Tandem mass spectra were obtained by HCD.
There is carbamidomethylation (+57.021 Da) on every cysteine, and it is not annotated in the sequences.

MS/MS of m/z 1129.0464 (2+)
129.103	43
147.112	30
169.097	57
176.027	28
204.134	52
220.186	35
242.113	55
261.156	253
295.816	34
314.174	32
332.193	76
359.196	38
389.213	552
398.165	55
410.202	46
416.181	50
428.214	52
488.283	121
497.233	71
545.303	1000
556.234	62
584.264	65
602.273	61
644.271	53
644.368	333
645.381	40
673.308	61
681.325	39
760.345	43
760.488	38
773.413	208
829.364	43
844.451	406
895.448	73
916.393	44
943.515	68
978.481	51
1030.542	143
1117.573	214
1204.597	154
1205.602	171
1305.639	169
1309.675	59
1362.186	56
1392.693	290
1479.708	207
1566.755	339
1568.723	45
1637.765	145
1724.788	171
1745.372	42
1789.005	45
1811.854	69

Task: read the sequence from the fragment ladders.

The precursor at m/z 1129.0464, charge 2+, has a neutral mass of 2256.078 Da.

Stepping through the y ions from the C-terminus, beginning from water plus a proton (19.018):
y1 147.112: +128.094 = K
y2 204.134: +57.022 = G
y3 261.156: +57.022 = G
y4 332.193: +71.037 = A
y5 389.213: +57.020 = G
y6 488.283: +99.070 = V
y7 545.303: +57.020 = G
y8 644.368: +99.065 = V
y9 773.413: +129.045 = E
y10 844.451: +71.038 = A
y11 943.515: +99.064 = V
y12 1030.542: +87.027 = S
y13 1117.573: +87.031 = S
y14 1204.597: +87.024 = S
y15 1305.639: +101.042 = T
y17 1479.708: +174.069 = a gap consistent with S + S
y18 1566.755: +87.047 = S
y? 1811.854: +245.099 = possibly M + N (order not shown)
Final y -> MH+: 445.23 = residues left unassigned

From these steps alone: (445.23 Da)(245.099 Da)S(174.069 Da)TSSSVAEVGVGAGGK.

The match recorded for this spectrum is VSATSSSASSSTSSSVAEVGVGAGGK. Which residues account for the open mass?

445.23 Da is VSATS, whose residues add up to 445.217.
245.099 Da is SSA, whose residues add up to 245.101.
174.069 Da is SS, whose residues add up to 174.064.
Peptide mass: 2256.072 Da (calculated).

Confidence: 0.99
Fragment assignments: 129.103 [y1-H2O] | 147.112 [y1] | 169.097 [b2-H2O] | 204.134 [y2] | 261.156 [y3] | 332.193 [y4] | 359.196 [b4] | 389.213 [y5] | 428.214 [b5-H2O] | 488.283 [y6] | 545.303 [y7] | 602.273 [b7-H2O] | 644.368 [y8] | 673.308 [b8-H2O] | 760.345 [b9-H2O] | 773.413 [y9] | 844.451 [y10] | 943.515 [y11] | 1030.542 [y12] | 1117.573 [y13] | 1204.597 [y14] | 1205.602 [y14 13C] | 1305.639 [y15] | 1392.693 [y16] | 1479.708 [y17] | 1566.755 [y18] | 1811.854 [y21]